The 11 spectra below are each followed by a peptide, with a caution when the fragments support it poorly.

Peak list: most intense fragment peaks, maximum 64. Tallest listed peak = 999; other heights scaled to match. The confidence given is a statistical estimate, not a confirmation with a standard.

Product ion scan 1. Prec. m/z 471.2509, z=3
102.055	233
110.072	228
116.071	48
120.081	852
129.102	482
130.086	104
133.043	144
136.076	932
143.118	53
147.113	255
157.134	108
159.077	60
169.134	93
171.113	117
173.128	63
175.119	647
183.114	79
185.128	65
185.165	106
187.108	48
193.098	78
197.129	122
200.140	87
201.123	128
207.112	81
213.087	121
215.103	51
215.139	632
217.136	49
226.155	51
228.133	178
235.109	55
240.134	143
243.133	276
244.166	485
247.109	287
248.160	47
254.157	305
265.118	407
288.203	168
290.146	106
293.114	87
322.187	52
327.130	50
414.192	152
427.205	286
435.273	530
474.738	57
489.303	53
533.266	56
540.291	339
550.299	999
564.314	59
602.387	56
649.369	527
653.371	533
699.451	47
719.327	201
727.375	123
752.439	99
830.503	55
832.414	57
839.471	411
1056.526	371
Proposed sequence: LELGC(+57.02)SVLLHDR, probability 0.99
Theoretical neutral mass: 1410.7289 Da | Organism: Trypanosoma brucei | Stretches of unproven order: L1-E2, G4-C5
Explained peaks: 102.055 [Imm-E] | 110.072 [Imm-H] | 133.043 [Imm-C(cam)] | 175.119 [y1] | 215.139 [a2] | 243.133 [b2] | 290.146 [y2] | 427.205 [y3] | 540.291 [y4] | 653.371 [y5] | 752.439 [y6] | 839.471 [y7] | 1056.526 [y9]

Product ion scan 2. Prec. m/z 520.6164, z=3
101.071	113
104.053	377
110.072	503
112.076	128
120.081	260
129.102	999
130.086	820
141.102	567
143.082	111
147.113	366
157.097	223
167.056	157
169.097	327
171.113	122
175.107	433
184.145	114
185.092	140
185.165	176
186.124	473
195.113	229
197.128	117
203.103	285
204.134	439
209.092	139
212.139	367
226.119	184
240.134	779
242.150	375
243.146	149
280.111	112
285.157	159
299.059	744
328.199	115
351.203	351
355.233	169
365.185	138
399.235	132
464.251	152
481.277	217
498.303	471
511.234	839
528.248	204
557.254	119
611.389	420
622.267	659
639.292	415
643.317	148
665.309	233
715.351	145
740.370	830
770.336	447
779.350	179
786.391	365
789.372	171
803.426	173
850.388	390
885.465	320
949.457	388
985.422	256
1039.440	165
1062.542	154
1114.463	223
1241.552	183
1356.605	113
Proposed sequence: KAGAYAGSALYRGFK, probability 0.60
Explained peaks: 120.081 [b3-H2O^2] | 129.102 [y1-H2O] | 130.086 [y1-NH3] | 147.113 [y1] | 240.134 [b3-NH3] | 328.199 [b4] | 351.203 [y3]

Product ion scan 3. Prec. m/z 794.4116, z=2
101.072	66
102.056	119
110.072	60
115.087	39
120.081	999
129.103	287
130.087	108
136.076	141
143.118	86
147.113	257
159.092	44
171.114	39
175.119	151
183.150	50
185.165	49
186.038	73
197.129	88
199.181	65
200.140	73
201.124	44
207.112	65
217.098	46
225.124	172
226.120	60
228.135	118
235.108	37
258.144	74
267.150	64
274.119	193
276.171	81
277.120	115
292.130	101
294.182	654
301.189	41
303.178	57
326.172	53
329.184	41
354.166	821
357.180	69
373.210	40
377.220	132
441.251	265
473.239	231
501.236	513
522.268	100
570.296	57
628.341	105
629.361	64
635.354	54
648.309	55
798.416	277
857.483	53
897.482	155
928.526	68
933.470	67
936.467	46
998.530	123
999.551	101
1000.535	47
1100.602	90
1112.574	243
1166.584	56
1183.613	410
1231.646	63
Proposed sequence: NLEMTAAEVAQAALR, probability 0.90
Theoretical neutral mass: 1586.8086 Da | Organism: Trypanosoma brucei | Stretches of unproven order: N1-L2, E8-V9, A10-L14
Explained peaks: 101.072 [Imm-Q] | 102.056 [Imm-E] | 175.119 [y1] | 200.140 [a2] | 228.135 [b2] | 329.184 [a3] | 357.180 [b3] | 629.361 [y6] | 857.483 [y8] | 928.526 [y9] | 999.551 [y10] | 1100.602 [y11] | 1231.646 [y12]

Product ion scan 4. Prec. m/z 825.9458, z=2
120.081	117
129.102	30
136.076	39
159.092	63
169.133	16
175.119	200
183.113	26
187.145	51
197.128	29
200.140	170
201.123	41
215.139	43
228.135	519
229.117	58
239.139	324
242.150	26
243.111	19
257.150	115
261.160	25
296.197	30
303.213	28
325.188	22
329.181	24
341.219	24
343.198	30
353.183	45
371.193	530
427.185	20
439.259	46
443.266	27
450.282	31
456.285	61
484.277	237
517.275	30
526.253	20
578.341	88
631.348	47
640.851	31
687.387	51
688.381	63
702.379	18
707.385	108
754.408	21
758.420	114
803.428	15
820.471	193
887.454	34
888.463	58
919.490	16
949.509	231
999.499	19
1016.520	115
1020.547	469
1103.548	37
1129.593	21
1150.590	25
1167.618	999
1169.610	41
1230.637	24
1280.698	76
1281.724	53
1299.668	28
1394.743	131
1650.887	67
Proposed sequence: (+42.01)-TINIFAELEQFKR, probability 0.99
Theoretical neutral mass: 1649.8777 Da | Organism: Trypanosoma brucei | Stretches of unproven order: T1-I2
Explained peaks: 120.081 [Imm-F] | 175.119 [y1] | 200.140 [int. IN-CO] | 228.135 [int. IN] | 239.139 [b2-H2O] | 257.150 [b2] | 261.160 [int. IF] | 303.213 [y2] | 341.219 [int. INI] | 343.198 [a3] | 353.183 [b3-H2O] | 371.193 [b3] | 450.282 [y3] | 456.285 [a4] | 484.277 [b4] | 578.341 [y4] | 631.348 [b5] | 640.851 [y10^2] | 702.379 [b6] | 707.385 [y5] | 820.471 [y6] | 949.509 [y7] | 1020.547 [y8] | 1150.590 [y9-NH3] | 1167.618 [y9] | 1280.698 [y10] | 1394.743 [y11] | 1650.887 [prec]

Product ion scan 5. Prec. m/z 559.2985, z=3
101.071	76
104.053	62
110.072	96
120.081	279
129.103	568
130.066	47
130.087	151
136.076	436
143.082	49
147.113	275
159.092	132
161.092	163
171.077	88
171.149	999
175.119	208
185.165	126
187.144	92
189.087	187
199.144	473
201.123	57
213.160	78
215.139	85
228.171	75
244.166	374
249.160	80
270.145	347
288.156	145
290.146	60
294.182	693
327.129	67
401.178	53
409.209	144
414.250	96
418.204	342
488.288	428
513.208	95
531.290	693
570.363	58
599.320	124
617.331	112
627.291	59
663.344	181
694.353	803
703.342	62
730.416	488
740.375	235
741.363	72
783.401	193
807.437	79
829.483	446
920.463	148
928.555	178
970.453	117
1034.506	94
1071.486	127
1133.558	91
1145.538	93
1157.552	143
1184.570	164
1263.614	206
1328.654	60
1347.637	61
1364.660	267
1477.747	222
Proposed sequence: VVITTQNHGFAVDFK, probability 0.99
Theoretical neutral mass: 1674.8730 Da | Organism: Trypanosoma brucei | Stretches of unproven order: T5-Q6, G9-V12
Explained peaks: 101.071 [Imm-Q] | 110.072 [Imm-H] | 120.081 [Imm-F] | 129.103 [y1-H2O] | 130.087 [y1-NH3] | 147.113 [y1] | 171.149 [a2] | 199.144 [b2] | 294.182 [y2] | 409.209 [y3] | 783.401 [y7] | 920.463 [y8] | 1034.506 [y9] | 1145.538 [y10-NH3] | 1263.614 [y11] | 1347.637 [y12-NH3] | 1364.660 [y12] | 1477.747 [y13]

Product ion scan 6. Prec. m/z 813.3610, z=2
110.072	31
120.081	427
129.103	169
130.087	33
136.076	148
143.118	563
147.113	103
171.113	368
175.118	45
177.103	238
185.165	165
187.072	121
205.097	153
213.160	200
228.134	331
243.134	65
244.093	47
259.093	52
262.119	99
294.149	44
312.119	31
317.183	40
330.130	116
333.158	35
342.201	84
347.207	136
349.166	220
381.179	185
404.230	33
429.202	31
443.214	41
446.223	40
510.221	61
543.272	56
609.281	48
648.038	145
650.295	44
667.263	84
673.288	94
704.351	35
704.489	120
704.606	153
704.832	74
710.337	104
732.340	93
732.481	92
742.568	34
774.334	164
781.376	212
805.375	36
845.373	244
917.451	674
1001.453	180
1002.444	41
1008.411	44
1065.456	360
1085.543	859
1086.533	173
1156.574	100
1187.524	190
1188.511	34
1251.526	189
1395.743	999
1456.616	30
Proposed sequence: AVGFGEGYATYESM(+15.99)K, probability 0.99
Theoretical neutral mass: 1624.7079 Da | Stretches of unproven order: A1-V2, G5-E6, G7-Y8
Explained peaks: 120.081 [Imm-F] | 129.103 [y1-H2O] | 130.087 [y1-NH3] | 136.076 [Imm-Y] | 143.118 [a2] | 147.113 [y1] | 171.113 [b2] | 228.134 [b3] | 244.093 [int. GEG] | 262.119 [int. GFG] | 294.149 [y2] | 317.183 [y3-CH4SO] | 381.179 [y3] | 446.223 [y4-CH4SO] | 510.221 [y4] | 673.288 [y5] | 710.337 [y6-CH4SO] | 774.334 [y6] | 781.376 [y7-CH4SO] | 845.373 [y7] | 1001.453 [y9-CH4SO] | 1065.456 [y9] | 1187.524 [y11-CH4SO] | 1251.526 [y11]

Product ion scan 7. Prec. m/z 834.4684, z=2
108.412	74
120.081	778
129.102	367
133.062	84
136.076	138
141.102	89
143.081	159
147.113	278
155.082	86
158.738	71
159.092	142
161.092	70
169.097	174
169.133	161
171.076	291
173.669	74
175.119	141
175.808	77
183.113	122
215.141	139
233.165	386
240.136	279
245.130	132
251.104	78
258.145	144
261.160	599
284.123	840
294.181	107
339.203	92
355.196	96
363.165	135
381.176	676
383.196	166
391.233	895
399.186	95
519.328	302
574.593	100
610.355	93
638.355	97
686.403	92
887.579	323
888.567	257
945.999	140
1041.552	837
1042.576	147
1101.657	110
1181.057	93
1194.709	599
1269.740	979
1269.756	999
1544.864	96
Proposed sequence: (-17.03)-QVSTPADVAALLKPFK, probability 0.90
Theoretical neutral mass: 1666.9294 Da | Organism: Trypanosoma brucei | Stretches of unproven order: Q1-T4, P5-A6, D7-L12
Explained peaks: 120.081 [Imm-F] | 129.102 [y1-H2O] | 147.113 [y1] | 183.113 [a2] | 284.123 [int. PAD] | 294.181 [y2] | 381.176 [b4-H2O] | 391.233 [y3] | 399.186 [b4] | 519.328 [y4] | 1101.657 [y10] | 1269.756 [y12]

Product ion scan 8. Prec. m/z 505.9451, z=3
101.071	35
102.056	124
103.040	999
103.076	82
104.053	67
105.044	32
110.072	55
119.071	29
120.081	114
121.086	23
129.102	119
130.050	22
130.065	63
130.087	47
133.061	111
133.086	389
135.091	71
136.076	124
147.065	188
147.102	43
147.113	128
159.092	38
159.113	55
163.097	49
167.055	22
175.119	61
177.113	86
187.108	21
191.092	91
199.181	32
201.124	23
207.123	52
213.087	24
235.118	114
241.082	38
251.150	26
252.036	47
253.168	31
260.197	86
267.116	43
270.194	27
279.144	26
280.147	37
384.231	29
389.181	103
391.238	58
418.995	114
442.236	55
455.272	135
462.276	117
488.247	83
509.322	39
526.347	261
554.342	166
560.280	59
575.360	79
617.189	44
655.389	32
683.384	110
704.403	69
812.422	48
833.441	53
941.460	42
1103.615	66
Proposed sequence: LRQGVEEELAMLK, probability 0.99
Theoretical neutral mass: 1514.8127 Da | Organism: Trypanosoma brucei | Stretches of unproven order: L1-R2, Q3-G4
Explained peaks: 101.071 [Imm-Q] | 102.056 [Imm-E] | 104.053 [Imm-M] | 129.102 [y1-H2O] | 130.087 [y1-NH3] | 147.113 [y1] | 253.168 [b2-NH3] | 260.197 [y2] | 270.194 [b2] | 391.238 [y3] | 455.272 [b4] | 462.276 [y4] | 526.347 [a5] | 554.342 [b5] | 575.360 [y5] | 655.389 [a6] | 683.384 [b6] | 704.403 [y6] | 812.422 [b7] | 833.441 [y7]

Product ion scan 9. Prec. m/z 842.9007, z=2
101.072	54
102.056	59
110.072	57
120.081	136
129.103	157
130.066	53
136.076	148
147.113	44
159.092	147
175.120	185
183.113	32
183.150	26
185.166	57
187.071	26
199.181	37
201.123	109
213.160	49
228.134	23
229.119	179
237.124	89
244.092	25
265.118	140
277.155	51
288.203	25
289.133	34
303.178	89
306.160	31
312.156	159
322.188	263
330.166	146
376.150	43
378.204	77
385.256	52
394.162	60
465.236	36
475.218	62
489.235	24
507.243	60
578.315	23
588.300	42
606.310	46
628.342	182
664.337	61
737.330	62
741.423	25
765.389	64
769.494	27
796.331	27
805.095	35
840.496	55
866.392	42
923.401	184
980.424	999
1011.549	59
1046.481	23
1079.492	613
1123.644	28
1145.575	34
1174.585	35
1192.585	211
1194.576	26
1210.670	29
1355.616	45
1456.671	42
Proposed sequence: VETYLVGGENWDFR, probability 0.98
Theoretical neutral mass: 1683.7893 Da | Organism: Trypanosoma brucei | Stretches of unproven order: V1-E2, N10-D12
Explained peaks: 102.056 [Imm-E] | 120.081 [Imm-F] | 136.076 [Imm-Y] | 159.092 [Imm-W] | 175.120 [y1] | 185.166 [int. LV-CO] | 187.071 [int. GE] | 201.123 [a2] | 213.160 [int. LV] | 229.119 [b2] | 237.124 [int. TY-CO] | 244.092 [int. EN] | 265.118 [int. TY] | 277.155 [int. YL] | 312.156 [b3-H2O] | 322.188 [y2] | 330.166 [b3] | 376.150 [int. ETY-H2O] | 378.204 [int. TYL] | 394.162 [int. ETY] | 475.218 [b4-H2O] | 507.243 [int. ETYL] | 578.315 [a5] | 588.300 [b5-H2O] | 606.310 [b5] | 737.330 [y5] | 866.392 [y6] | 923.401 [y7] | 980.424 [y8] | 1079.492 [y9] | 1192.585 [y10] | 1456.671 [y12]

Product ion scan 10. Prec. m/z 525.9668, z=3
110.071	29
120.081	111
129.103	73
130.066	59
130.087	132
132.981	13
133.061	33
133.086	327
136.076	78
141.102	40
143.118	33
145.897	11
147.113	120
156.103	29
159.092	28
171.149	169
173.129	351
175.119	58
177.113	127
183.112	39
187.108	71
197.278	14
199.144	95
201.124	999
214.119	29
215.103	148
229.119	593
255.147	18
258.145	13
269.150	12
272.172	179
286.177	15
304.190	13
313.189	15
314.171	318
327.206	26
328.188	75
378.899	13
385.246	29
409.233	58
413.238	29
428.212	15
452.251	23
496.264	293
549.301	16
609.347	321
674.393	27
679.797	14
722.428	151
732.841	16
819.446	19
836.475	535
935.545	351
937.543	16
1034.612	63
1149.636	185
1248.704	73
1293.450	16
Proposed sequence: DLVVDVVNLLSHPR, probability 0.99
Theoretical neutral mass: 1574.8780 Da | Organism: Trypanosoma brucei | Stretches of unproven order: D1-L2
Explained peaks: 110.071 [Imm-H] | 171.149 [int. VV-CO] | 175.119 [y1] | 187.108 [int. VD-CO] | 199.144 [int. VV] | 201.124 [a2] | 214.119 [int. VN] | 215.103 [int. VD] | 229.119 [b2] | 255.147 [y2-NH3] | 272.172 [y2] | 313.189 [int. VVN] | 314.171 [int. VVD] | 327.206 [int. VNL] | 328.188 [b3] | 409.233 [y3] | 413.238 [int. VVDV] | 428.212 [int. DVVN] | 496.264 [y4] | 609.347 [y5] | 674.393 [y12^2] | 722.428 [y6] | 819.446 [y7-NH3] | 836.475 [y7] | 935.545 [y8] | 1034.612 [y9] | 1149.636 [y10] | 1248.704 [y11]

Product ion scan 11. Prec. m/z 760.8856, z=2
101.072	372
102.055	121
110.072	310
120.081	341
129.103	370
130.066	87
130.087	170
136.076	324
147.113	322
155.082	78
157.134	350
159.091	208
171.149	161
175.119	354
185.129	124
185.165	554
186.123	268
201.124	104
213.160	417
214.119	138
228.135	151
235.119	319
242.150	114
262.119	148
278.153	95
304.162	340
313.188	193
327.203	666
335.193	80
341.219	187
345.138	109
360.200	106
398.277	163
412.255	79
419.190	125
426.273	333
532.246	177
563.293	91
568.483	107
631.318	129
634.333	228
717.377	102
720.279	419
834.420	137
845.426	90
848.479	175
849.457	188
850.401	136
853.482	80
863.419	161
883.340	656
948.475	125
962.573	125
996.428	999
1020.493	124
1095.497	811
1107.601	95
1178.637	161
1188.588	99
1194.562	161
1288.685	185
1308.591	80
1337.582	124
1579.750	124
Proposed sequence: VLNVVIYGEDDER, probability 0.99
Theoretical neutral mass: 1519.7518 Da | Organism: Trypanosoma brucei | Stretches of unproven order: V1-L2, G8-D10
Explained peaks: 102.055 [Imm-E] | 136.076 [Imm-Y] | 175.119 [y1] | 185.165 [a2] | 186.123 [int. NV-CO] | 213.160 [b2] | 214.119 [int. NV] | 228.135 [int. LN] | 304.162 [y2] | 313.188 [int. NVV] | 327.203 [b3] | 398.277 [a4] | 419.190 [y3] | 426.273 [b4] | 720.279 [y6] | 883.340 [y7] | 996.428 [y8] | 1095.497 [y9] | 1194.562 [y10]

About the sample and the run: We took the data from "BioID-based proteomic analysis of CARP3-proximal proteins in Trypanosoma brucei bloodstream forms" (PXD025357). Source species: Trypanosoma brucei. Proteins were subjected to digestion with trypsin. The measurements were made on Q Exactive. Processing: isotope clusters collapsed and converted to charge 1; other peaks left as measured.